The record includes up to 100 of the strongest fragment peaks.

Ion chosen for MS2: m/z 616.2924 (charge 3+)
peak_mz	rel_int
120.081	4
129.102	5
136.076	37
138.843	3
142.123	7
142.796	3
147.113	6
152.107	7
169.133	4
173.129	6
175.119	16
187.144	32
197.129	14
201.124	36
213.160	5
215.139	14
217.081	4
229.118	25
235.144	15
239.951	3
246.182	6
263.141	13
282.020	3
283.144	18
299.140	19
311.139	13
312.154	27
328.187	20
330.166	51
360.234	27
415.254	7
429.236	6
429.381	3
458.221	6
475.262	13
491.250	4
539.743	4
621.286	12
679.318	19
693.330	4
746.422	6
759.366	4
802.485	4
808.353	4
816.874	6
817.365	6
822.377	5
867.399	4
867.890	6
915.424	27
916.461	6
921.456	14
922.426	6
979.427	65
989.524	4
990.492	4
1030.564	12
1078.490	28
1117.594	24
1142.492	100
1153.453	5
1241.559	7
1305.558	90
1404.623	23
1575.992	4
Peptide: LTDIVYYGNEGM(+15.99)N(+0.98)GKR
Confidence in the match: confident, 99%
Precursor mass error: -0.7 ppm
Explained intensity: 75%
Cleavages seen: 12 of 15
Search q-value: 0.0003
Protein match: TBC1 domain family member 15 (LOC113497212, A0A7E5VVT0)
Location: 224-239
Measured neutral mass: 1845.855 Da
Order not shown by the fragments: G8-N9, G11-M12, G14-K15
Peak assignments: 136.076 Imm-Y | 175.119 y1 | 187.144 a2 | 197.129 b2-H2O | 201.124 int(DI-CO) | 213.160 int(IV) | 215.139 b2 | 217.081 int(TD) | 229.118 int(DI) | 235.144 int(VY-CO) | 263.141 int(VY) | 312.154 b3-H2O | 328.187 int(DIV) | 330.166 b3 | 360.234 y3 | 429.236 int(TDIV) | 475.262 y4 | 491.250 int(DIVY) | 679.318 y6 | 759.366 y13^2 | 808.353 y7 | 816.874 y14^2 | 867.399 y15^2 | 915.424 y9-CH4SO | 979.427 y9 | 1078.490 y10-CH4SO | 1142.492 y10 | 1241.559 y11-CH4SO | 1305.558 y11 | 1404.623 y12

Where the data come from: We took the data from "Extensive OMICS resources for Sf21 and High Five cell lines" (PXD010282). The study's record names Spodoptera frugiperda and Trichoplusia ni. Sample details: strain: High Five; material: cells; extract: tryptic peptides, high pH reversed-phase prefractionated; method: MaxQuant Andromeda peak list, HCD FTMS. The protein sample was treated with trypsin for digestion. Note that fragments of known charge are reported as if singly charged.